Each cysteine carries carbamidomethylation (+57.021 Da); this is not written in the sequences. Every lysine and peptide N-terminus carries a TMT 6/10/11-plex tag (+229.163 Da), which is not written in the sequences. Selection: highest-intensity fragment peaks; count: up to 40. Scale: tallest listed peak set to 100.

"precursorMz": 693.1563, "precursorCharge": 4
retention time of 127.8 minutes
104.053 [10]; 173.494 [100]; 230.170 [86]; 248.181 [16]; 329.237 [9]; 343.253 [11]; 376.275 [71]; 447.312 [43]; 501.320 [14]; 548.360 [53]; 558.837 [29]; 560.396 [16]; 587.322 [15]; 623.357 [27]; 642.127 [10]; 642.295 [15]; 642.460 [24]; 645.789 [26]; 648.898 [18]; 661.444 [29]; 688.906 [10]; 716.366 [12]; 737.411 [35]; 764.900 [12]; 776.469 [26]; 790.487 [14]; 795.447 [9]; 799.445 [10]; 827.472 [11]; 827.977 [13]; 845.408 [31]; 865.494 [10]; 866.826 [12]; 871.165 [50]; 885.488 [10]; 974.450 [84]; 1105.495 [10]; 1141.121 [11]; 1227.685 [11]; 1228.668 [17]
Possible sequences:
1. LKATEDELDKYSEALK (prob. 99%)
Mods: only the fixed ones; Monoisotopic mass: 2768.5983 Da; Explained intensity: 40%; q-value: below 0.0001; Neutral mass: 2768.596 Da; Order not fixed by the main ion series: K2-E5, L8-D9, K10-Y11, S12-E13
Peak labels:
104.053 [10] <n/a>; 173.494 [100] <n/a>; 230.170 [86] <tag ion>; 248.181 [16] <n/a>; 329.237 [9] <n/a>; 343.253 [11] <b1>; 376.275 [71] <y1>; 447.312 [43] <n/a>; 501.320 [14] <b5++>; 548.360 [53] <n/a>; 558.837 [29] <b6++>; 560.396 [16] <y3>; 587.322 [15] <n/a>; 623.357 [27] <b7++>; 642.127 [10] <n/a>; 642.295 [15] <n/a>; 642.460 [24] <n/a>; 645.789 [26] <n/a>; 648.898 [18] <y7++>; 661.444 [29] <n/a>; 688.906 [10] <precursor-NH3++++>; 716.366 [12] <n/a>; 737.411 [35] <b9++>; 764.900 [12] <n/a>; 776.469 [26] <y5>; 790.487 [14] <n/a>; 795.447 [9] <n/a>; 799.445 [10] <n/a>; 827.472 [11] <y10++>; 827.977 [13] <y10++ iso1>; 845.408 [31] <n/a>; 865.494 [10] <n/a>; 866.826 [12] <n/a>; 871.165 [50] <n/a>; 885.488 [10] <n/a>; 974.450 [84] <n/a>; 1105.495 [10] <n/a>; 1141.121 [11] <b14++>; 1227.685 [11] <b7-H2O>; 1228.668 [17] <b7-NH3>
Probably co-isolated: LEDEEEMNAELTAK, 3+, precursor 694.02. Ions: y2 447.312, y3 548.360, b3 587.322, y4 661.444, b4 716.366, y5 790.487, b5 845.408, b6 974.450, b7 1105.495

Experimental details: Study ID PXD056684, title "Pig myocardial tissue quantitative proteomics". Sampled organism(s): Sus scrofa domesticus. Recorded for this sample: strain: Large White; material: myocardial tissue. Proteins were subjected to digestion with trypsin. The fragmentation method was HCD, and the measurements were made on Orbitrap Fusion.